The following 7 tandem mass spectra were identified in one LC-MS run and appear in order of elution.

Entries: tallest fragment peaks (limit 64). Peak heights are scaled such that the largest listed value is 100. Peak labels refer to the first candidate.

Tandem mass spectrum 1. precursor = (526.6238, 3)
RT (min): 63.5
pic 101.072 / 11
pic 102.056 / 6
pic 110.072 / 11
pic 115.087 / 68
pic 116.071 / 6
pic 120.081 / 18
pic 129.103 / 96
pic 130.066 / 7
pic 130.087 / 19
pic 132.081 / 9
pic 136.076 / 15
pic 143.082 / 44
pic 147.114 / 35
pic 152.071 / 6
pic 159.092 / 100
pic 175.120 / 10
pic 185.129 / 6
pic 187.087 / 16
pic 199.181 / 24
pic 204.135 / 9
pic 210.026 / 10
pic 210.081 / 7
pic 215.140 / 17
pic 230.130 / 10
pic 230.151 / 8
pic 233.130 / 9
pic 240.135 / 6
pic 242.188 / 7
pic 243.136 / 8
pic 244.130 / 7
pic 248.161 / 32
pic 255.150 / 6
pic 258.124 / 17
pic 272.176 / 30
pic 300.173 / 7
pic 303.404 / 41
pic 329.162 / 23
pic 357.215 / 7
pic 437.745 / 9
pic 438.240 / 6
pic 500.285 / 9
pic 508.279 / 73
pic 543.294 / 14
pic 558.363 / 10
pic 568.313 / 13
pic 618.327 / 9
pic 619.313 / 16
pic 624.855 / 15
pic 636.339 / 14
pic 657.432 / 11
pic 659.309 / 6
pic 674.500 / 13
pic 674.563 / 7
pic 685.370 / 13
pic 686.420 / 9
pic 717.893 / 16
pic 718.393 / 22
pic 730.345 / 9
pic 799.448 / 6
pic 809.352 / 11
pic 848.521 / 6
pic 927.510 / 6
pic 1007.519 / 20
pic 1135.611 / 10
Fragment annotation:
m/z 147.114: y1 +K
m/z 248.161: y2 +T
m/z 508.279: y4 +PY
m/z 636.339: y5 +Q
m/z 1007.519: y8 +DQK
m/z 1135.611: y9 +K
m/z 568.313: y9^2
m/z 624.855: y10^2 +L
m/z 717.893: y11^2 +W
m/z 143.082: b2 +AA
m/z 329.162: b3 +W
m/z 685.370: b6 +LKD
m/z 129.103: y1-H2O
m/z 130.087: y1-NH3
m/z 230.151: y2-H2O
m/z 116.071: y2-NH3^2
m/z 618.327: y5-H2O
m/z 619.313: y5-NH3
m/z 437.745: y7-H2O^2
m/z 438.240: y7-NH3^2
m/z 115.087: a2
m/z 230.130: internal-AW-CO
m/z 242.188: internal-LK
m/z 244.130: internal-KD
m/z 258.124: internal-AW
m/z 272.176: internal-WL-CO
m/z 300.173: internal-WL
m/z 357.215: internal-LKD
m/z 500.285: internal-KDQK
m/z 543.294: internal-WLKD
m/z 101.072: imm Q
m/z 136.076: imm Y
m/z 159.092: imm W
m/z 718.393: y11^2 13C
Best candidate: AAWLKDQKQPYTK selected as M+1 (0.99)
Explained intensity: 72% | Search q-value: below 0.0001

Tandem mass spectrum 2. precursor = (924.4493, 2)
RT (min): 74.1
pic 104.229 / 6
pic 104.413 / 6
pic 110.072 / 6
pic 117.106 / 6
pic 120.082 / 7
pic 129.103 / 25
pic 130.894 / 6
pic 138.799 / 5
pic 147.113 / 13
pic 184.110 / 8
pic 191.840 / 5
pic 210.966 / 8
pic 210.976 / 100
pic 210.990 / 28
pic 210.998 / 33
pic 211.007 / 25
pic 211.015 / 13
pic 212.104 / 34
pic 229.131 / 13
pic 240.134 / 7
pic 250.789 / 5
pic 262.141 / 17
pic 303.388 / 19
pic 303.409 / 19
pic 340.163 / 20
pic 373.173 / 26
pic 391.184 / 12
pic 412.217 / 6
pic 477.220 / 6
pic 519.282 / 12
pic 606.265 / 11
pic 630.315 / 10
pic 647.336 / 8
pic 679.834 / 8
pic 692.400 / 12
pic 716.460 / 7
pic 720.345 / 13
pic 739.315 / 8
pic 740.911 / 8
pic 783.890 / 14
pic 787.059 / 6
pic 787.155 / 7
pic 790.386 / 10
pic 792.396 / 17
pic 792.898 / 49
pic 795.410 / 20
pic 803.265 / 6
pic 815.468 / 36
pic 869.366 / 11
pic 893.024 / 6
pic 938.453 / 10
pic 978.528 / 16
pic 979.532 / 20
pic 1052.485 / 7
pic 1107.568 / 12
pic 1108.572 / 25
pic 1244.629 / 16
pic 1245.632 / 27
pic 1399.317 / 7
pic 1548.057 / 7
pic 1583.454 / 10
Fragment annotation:
m/z 147.113: y1 +K
m/z 262.141: y2 +D
m/z 391.184: y3 +E
m/z 519.282: y4 +K
m/z 647.336: y5 +Q
m/z 978.528: y8 +ALF
m/z 1107.568: y9 +E
m/z 1244.629: y10 +H
m/z 792.396: y13^2 +PNQ
m/z 739.315: b6
m/z 1052.485: b9 +EAL
m/z 129.103: y1-H2O
m/z 373.173: y3-H2O
m/z 630.315: y5-NH3
m/z 783.890: y13-NH3^2
m/z 340.163: internal-PNQ
m/z 477.220: internal-PNQH
m/z 606.265: internal-PNQHE
m/z 110.072: imm H
m/z 120.082: imm F
m/z 792.898: y13^2 13C
m/z 979.532: y8 13C
m/z 1108.572: y9 13C
m/z 1245.632: y10 13C
Best candidate: FDPNQHEALFQKEDK selected as M+2 (0.99)
Explained intensity: 42% | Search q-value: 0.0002

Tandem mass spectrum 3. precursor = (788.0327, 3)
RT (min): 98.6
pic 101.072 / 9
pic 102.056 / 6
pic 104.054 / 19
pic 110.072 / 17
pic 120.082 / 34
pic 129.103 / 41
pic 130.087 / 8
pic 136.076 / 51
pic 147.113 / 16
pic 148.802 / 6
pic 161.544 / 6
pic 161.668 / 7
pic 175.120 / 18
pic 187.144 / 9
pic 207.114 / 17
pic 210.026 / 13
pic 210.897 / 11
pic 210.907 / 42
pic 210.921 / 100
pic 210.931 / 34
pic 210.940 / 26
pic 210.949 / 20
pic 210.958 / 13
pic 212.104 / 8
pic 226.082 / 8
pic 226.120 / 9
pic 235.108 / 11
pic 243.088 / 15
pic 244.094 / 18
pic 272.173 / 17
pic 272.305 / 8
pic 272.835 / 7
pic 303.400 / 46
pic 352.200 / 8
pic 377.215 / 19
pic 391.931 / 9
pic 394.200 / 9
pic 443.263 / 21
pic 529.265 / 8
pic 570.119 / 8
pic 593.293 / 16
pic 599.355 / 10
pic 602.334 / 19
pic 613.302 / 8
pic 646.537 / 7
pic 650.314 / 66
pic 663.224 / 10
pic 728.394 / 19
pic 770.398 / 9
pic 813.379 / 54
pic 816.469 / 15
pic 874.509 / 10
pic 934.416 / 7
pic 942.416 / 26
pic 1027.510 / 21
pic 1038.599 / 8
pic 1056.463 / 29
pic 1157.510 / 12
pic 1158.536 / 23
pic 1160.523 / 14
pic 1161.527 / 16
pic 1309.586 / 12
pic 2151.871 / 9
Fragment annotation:
m/z 175.120: y1 +R
m/z 377.215: y3 +TT
m/z 593.293: y5 +TD
m/z 650.314: y6 +G
m/z 813.379: y7 +Y
m/z 942.416: y8 +E
m/z 1056.463: y9 +N
m/z 443.263: b4
m/z 599.355: b6 +GV
m/z 728.394: b7 +E
m/z 1027.510: b10 +PSD
m/z 1158.536: b11 +M
m/z 102.056: imm E
m/z 104.054: imm M
m/z 120.082: imm F
m/z 136.076: imm Y
Best candidate: SKLNGVEPSDMFNEYGTDTTR selected as M+1 (0.99)
Explained intensity: 37% | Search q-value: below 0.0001

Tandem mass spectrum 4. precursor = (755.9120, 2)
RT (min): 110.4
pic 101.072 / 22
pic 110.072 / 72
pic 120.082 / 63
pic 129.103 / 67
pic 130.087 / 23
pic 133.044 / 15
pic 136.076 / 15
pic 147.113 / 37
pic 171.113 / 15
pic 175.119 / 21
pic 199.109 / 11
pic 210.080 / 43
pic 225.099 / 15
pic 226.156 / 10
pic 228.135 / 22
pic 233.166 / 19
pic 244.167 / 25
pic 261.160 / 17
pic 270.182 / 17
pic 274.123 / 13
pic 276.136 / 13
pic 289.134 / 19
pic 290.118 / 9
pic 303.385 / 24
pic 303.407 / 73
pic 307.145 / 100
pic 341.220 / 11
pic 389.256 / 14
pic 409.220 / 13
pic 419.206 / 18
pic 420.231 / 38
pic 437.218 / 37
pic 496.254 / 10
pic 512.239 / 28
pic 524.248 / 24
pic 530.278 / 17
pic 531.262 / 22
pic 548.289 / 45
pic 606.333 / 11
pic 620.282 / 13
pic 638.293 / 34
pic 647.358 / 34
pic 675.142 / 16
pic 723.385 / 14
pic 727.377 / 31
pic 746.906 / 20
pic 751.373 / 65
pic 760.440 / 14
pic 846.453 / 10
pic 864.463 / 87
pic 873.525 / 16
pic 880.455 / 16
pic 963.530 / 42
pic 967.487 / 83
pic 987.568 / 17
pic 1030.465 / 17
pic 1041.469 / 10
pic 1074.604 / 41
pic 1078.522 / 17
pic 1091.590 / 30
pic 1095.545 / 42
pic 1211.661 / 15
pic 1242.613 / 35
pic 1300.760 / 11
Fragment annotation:
m/z 147.113: y1 +K
m/z 307.145: y2 +C(cam)
m/z 420.231: y3 +L
m/z 548.289: y4 +Q
m/z 647.358: y5 +V
m/z 760.440: y6 +I
m/z 873.525: y7 +L
m/z 987.568: y8 +N
m/z 1074.604: y9 +S
m/z 1211.661: y10 +H
m/z 606.333: y10^2
m/z 199.109: b2 +(fo)-IG
m/z 437.218: b4 +TH
m/z 524.248: b5 +S
m/z 638.293: b6 +N
m/z 751.373: b7 +L
m/z 864.463: b8 +I
m/z 963.530: b9 +V
m/z 1091.590: b10 +Q
m/z 129.103: y1-H2O
m/z 130.087: y1-NH3
m/z 289.134: y2-H2O
m/z 290.118: y2-NH3
m/z 530.278: y4-H2O
m/z 531.262: y4-NH3
m/z 419.206: b4-H2O
m/z 620.282: b6-H2O
m/z 846.453: b8-H2O
m/z 171.113: a2
m/z 409.220: a4
m/z 496.254: a5
m/z 723.385: a7
m/z 746.906: parent-H2O^2
m/z 225.099: internal-HS
m/z 228.135: internal-NL
m/z 274.123: internal-LC(cam)
m/z 341.220: internal-NLI
m/z 101.072: imm Q
m/z 110.072: imm H
m/z 133.044: imm C(cam)
Best candidate: (fo)-IGTHSNLIVQLC(cam)K (0.90)
Explained intensity: 63% | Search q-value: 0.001

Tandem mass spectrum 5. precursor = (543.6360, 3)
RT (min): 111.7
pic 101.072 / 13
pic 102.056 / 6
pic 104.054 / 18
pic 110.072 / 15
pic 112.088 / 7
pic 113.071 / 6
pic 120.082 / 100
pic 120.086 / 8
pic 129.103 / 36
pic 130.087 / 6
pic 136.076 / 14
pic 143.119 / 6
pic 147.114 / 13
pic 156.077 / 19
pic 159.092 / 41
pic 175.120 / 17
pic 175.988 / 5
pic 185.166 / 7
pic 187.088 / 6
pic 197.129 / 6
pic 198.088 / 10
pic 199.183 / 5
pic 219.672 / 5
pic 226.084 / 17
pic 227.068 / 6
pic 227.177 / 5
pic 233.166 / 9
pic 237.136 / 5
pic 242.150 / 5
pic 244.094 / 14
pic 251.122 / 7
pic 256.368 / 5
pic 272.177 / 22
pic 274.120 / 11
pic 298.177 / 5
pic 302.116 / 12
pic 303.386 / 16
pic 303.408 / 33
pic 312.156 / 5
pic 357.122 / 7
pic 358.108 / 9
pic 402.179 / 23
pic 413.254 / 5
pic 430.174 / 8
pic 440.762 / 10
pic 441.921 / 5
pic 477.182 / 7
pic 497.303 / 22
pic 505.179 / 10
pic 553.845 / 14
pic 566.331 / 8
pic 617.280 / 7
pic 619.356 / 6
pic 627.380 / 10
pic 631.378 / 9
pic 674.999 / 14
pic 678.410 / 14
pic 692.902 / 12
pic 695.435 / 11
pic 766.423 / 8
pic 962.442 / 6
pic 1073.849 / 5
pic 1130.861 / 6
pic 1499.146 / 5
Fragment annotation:
m/z 175.120: y1 +R
m/z 695.435: y6
m/z 440.762: y8^2 +GQ
m/z 497.303: y9^2 +L
m/z 553.845: y10^2 +L
m/z 627.380: y11^2 +F
m/z 692.902: y12^2 +M
m/z 244.094: b2 +QD
m/z 678.410: y6-NH3
m/z 226.084: b2-H2O
m/z 227.068: b2-NH3
m/z 357.122: b3-H2O
m/z 358.108: b3-NH3
m/z 505.179: b4-NH3
m/z 617.280: b5-H2O
m/z 101.072: a1
m/z 104.054: imm M
m/z 112.088: imm R-NH3
m/z 120.082: imm F
Best candidate: QDMFLLGQPGPLRR selected as M+1 (0.99)
Explained intensity: 40% | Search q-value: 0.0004

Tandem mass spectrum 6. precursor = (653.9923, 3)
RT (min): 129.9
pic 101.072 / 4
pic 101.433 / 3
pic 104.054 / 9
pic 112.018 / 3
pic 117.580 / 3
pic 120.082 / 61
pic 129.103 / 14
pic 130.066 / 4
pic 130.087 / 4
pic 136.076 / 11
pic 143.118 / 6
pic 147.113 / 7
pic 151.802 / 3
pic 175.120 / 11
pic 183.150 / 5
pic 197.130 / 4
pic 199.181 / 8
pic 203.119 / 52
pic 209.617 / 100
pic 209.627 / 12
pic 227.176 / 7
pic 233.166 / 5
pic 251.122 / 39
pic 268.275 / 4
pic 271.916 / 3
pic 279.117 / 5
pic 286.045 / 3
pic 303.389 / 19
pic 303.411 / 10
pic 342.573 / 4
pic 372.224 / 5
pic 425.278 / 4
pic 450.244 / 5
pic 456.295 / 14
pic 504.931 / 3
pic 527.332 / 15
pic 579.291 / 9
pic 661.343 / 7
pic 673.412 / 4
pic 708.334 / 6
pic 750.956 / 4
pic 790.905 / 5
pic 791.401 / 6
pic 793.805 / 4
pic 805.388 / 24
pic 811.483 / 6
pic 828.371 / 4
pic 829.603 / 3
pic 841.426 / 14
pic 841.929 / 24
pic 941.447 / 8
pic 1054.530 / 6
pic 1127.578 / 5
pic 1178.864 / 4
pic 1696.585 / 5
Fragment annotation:
m/z 175.120: y1 +R
m/z 450.244: y3 +FQ
m/z 579.291: y4 +E
m/z 708.334: y5 +E
m/z 805.388: y6 +P
m/z 790.905: y13^2
m/z 841.426: y14^2 +T
m/z 279.117: b2 +FM
m/z 941.447: b8
m/z 1054.530: b9 +L
m/z 251.122: a2
m/z 425.278: internal-PLLT
m/z 101.072: imm Q
m/z 104.054: imm M
m/z 120.082: imm F
m/z 791.401: y13^2 13C
m/z 841.929: y14^2 13C
Best candidate: FMTTVEPLLTPEEFQR and a sodium ion in place of a proton (+21.982 Da), position not fixed by the fragments (0.90)

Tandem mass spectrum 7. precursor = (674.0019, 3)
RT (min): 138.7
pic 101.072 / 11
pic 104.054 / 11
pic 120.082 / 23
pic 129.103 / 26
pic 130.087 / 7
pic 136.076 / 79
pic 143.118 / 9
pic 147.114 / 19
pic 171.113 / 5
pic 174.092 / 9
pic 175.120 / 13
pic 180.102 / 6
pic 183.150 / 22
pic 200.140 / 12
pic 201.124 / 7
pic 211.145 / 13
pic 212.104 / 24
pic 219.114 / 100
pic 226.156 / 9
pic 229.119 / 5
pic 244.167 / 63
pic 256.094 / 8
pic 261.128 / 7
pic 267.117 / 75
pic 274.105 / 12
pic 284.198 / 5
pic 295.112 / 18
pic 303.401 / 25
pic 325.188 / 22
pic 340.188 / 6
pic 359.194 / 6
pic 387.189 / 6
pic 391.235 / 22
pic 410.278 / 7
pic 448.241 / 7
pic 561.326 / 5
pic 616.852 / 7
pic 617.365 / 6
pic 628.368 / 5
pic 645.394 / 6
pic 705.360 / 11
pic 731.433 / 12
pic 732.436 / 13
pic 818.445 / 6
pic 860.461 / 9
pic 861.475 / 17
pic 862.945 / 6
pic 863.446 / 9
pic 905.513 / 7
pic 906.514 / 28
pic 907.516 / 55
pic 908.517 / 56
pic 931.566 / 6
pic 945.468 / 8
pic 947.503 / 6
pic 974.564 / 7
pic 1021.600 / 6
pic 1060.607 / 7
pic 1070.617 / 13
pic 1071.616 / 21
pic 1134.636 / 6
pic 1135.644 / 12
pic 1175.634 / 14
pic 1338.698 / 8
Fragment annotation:
m/z 147.114: y1 +K
m/z 244.167: y2 +P
m/z 391.235: y3 +F
m/z 732.436: y6 +DLI
m/z 931.566: y8 +AK
m/z 1060.607: y9 +E
m/z 1175.634: y10 +D
m/z 1338.698: y11 +Y
m/z 862.945: y15^2
m/z 295.112: b2 +YM
m/z 129.103: y1-H2O
m/z 130.087: y1-NH3
m/z 226.156: y2-H2O
m/z 267.117: a2
m/z 256.094: internal-ASD-H2O
m/z 274.105: internal-ASD
m/z 387.189: internal-ASDL
m/z 104.054: imm M
m/z 120.082: imm F
m/z 136.076: imm Y
m/z 863.446: y15^2 13C
Best candidate: YMASDLYDEAKDLIFPK selected as M+1 (0.99)
Explained intensity: 41% | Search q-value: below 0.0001

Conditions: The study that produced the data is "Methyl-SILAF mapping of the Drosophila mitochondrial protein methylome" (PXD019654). The sample was taken from Drosophila melanogaster. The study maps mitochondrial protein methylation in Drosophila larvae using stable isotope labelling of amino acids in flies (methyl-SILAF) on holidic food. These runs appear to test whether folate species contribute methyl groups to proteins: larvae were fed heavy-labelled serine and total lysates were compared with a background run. Digestion enzyme: trypsin. MS/MS fragmentation: HCD.